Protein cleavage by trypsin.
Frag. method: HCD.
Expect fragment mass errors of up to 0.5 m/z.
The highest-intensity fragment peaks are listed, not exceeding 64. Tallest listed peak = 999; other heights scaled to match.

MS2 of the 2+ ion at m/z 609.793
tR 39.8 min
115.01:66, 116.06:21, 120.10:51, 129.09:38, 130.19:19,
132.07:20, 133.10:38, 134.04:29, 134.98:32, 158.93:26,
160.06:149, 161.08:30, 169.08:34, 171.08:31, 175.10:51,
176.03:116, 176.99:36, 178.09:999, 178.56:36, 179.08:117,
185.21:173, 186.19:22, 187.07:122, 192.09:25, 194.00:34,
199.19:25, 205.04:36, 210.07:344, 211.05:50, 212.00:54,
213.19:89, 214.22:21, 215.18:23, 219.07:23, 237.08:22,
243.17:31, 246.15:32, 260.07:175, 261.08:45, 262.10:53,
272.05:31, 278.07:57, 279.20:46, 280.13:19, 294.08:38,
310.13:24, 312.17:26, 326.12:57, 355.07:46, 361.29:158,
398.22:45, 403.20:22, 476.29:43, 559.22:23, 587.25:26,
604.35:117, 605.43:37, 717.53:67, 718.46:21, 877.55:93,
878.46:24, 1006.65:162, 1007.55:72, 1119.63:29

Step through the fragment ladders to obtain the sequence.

In neutral form, the 2+ precursor at m/z 609.793 has a mass of 1217.571 Da.

Here is the y series, read from the C-terminus and starting from water plus a proton (19.018):
y1 175.10: +156.08 = R
y? 361.29: +186.19 = a gap that could be W, or A + D, or E + G, or S + V
y? 476.29: +115.00 = D
y? 604.35: +128.06 = K/Q
y? 717.53: +113.18 = L/I
y? 877.55: +160.02 = C(+57.02)
y? 1006.65: +129.10 = E
y? 1119.63: +112.98 = L/I
What remains between the final y ion and the whole peptide (MH+)? 98.95 = V

The steps fix VLEC[+57.0215]L(K/Q)D{186.19}R, where a mass stands for residues that they leave open. L stands for leucine or isoleucine, which have the same mass.

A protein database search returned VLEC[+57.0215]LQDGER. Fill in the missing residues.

GE weighs 186.064, for the gap of 186.19.
Its calculated mass is 1217.571 Da, and the precursor gives 1217.571.

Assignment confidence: 99%
Peak annotations: 175.10 (y1 +R), 361.29 (y3 +GE), 476.29 (y4 +D), 604.35 (y5 +Q), 717.53 (y6 +L), 877.55 (y7 +C[+57.0215]), 1006.65 (y8 +E), 1119.63 (y9 +L), 213.19 (b2 +VL), 185.21 (a2), 605.43 (y5 iso1), 718.46 (y6 iso1), 878.46 (y7 iso1), 1007.55 (y8 iso1)